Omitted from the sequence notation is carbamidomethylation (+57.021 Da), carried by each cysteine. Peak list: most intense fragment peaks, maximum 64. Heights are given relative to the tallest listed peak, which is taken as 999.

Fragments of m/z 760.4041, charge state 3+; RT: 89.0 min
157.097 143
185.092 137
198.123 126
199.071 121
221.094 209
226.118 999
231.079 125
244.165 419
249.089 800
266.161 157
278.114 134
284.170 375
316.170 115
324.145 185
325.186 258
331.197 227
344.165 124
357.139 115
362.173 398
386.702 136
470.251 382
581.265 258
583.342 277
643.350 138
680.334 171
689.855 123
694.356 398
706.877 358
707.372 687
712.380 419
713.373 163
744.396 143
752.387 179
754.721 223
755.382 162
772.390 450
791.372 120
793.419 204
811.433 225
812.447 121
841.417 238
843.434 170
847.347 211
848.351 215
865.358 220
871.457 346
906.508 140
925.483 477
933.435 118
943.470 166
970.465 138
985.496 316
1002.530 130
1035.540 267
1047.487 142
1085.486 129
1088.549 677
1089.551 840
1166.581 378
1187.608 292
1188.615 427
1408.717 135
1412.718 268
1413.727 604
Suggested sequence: RSLATNEVNKMEILYWSPK - 90%
Monoisotopic mass: 2278.1780 Da; Matched intensity: 22%; Cleavages seen: 11 of 18; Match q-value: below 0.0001; Protein match: Thiol oxidation management factor putative acetyltransferase (BATR1942_03385, A0ABN3Z6Q2)
Fragment assignments:
157.097 143 y3-H2O++
185.092 137 unknown
198.123 126 unknown
199.071 121 unknown
221.094 209 unknown
226.118 999 unknown
231.079 125 unknown
244.165 419 y2
249.089 800 unknown
266.161 157 unknown
278.114 134 unknown
284.170 375 unknown
316.170 115 unknown
324.145 185 unknown
325.186 258 unknown
331.197 227 y3
344.165 124 unknown
357.139 115 unknown
362.173 398 unknown
386.702 136 b7++
470.251 382 unknown
581.265 258 unknown
583.342 277 unknown
643.350 138 b6
680.334 171 y5
689.855 123 unknown
694.356 398 unknown
706.877 358 unknown
707.372 687 unknown
712.380 419 unknown
713.373 163 unknown
744.396 143 a7
752.387 179 unknown
754.721 223 parent-NH3+++
755.382 162 unknown
772.390 450 b7
791.372 120 unknown
793.419 204 y6
811.433 225 unknown
812.447 121 unknown
841.417 238 unknown
843.434 170 unknown
847.347 211 unknown
848.351 215 unknown
865.358 220 unknown
871.457 346 b8
906.508 140 y7
925.483 477 unknown
933.435 118 unknown
943.470 166 unknown
970.465 138 unknown
985.496 316 b9
1002.530 130 unknown
1035.540 267 y8
1047.487 142 unknown
1085.486 129 unknown
1088.549 677 unknown
1089.551 840 unknown
1166.581 378 y9
1187.608 292 unknown
1188.615 427 unknown
1408.717 135 y11
1412.718 268 unknown
1413.727 604 unknown
Probably co-isolated: M[+15.9949]TIETGSEPQVYNVEIWHK, charge 3, m/z 759.70; its peaks: b2 249.089, y2 284.170, b3 362.173, y3 470.251, b8 865.358, y7 925.483, y8 1088.549, y9 1187.608, y11 1412.718

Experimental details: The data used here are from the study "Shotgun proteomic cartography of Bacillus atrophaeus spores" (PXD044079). The biological material was derived from Bacillus atrophaeus ATCC 9372. The sample: strain: ATCC 9372; material: spores; extract: SDS-PAGE single band, trypsin digest. Peptides were produced with trypsin as the protease. Spectrometer: Q Exactive HF.